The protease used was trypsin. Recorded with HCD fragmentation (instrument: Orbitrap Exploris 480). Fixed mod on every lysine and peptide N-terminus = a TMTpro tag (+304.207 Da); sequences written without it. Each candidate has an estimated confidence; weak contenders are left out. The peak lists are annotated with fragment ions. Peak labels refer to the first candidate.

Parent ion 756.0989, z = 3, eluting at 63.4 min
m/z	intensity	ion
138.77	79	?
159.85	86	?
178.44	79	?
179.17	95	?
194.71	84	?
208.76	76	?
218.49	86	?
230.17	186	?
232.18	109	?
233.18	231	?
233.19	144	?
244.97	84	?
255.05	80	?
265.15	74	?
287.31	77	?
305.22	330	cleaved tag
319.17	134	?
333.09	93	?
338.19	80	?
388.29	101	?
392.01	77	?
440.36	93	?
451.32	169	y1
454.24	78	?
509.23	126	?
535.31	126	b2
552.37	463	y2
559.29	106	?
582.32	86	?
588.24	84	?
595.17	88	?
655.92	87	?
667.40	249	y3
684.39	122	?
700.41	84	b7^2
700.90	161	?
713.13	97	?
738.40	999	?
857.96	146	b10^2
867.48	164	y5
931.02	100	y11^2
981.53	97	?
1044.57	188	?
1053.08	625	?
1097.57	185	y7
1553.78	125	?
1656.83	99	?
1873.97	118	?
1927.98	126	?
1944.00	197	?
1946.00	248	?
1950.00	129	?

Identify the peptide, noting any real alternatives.
TETTKTEAEDTK
Est. probability: 99%
Could also be: none close

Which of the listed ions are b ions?
b2, b7 and b10.